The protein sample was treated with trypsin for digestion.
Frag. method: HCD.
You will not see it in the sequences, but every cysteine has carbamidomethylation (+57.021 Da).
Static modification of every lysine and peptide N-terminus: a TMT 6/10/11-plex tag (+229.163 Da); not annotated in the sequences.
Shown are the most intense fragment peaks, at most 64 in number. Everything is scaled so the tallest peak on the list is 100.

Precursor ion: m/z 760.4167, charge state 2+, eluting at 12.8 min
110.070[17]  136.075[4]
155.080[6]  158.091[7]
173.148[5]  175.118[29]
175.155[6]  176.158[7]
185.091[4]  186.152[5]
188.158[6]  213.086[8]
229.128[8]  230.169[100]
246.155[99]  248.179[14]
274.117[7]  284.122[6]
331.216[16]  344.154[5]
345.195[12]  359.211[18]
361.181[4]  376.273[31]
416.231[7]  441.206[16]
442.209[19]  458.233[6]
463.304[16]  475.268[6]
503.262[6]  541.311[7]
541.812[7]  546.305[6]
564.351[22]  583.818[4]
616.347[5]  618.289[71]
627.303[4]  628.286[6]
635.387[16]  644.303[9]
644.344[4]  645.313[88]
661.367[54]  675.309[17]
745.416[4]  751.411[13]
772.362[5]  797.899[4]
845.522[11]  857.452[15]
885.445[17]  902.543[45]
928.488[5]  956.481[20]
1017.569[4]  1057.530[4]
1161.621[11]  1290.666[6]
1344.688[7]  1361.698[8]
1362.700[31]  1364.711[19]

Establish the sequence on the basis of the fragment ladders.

Precursor m/z 760.4167, charge 2+, neutral mass 1518.819 Da.

y ladder, starting at 19.018 for water plus a proton, read from the C-terminus:
y1 376.273: +357.255 = K(+229.16)
y2 463.304: +87.031 = S
y3 564.351: +101.047 = T
y4 635.387: +71.036 = A
y6 845.522: +210.135 = a gap that fits L/I + P (order open)
y7 902.543: +57.021 = G
y8 1017.569: +115.026 = D
y10 1161.621: +144.052 = a gap that fits G + S (order open)
Beyond the last y ion, up to the whole peptide (MH+): 358.21 = E with the terminal +229.16

b series, N-terminal end first, starting from the mass of a proton (1.007):
b1 359.211: +358.204 = E with the terminal +229.16
b2 416.231: +57.020 = G
b3 503.262: +87.031 = S
b4 618.289: +115.027 = D
b5 675.309: +57.020 = G
b6 772.362: +97.053 = P
b7 885.445: +113.083 = L/I
b8 956.481: +71.036 = A
b9 1057.530: +101.049 = T
The last b ion falls 444.29 short of MH+ minus water, which corresponds to a gap that fits K(+229.16) + S (order open)

The sequence assigned to this spectrum is EGSDGPLATSK, and its computed mass is 1518.830 Da. Note that the steps do not separate L from I.

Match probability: 99%
Fragment matches: [(376.27, "y1"), (463.30, "y2"), (564.35, "y3"), (635.39, "y4"), (845.52, "y6"), (902.54, "y7"), (1017.57, "y8"), (1161.62, "y10"), (359.21, "b1"), (416.23, "b2"), (503.26, "b3"), (618.29, "b4"), (675.31, "b5"), (772.36, "b6"), (885.45, "b7"), (956.48, "b8"), (1057.53, "b9"), (331.22, "a1"), (475.27, "a3"), (857.45, "a7"), (928.49, "a8"), (751.41, "prec-H2O 2+"), (230.17, "tag ion")]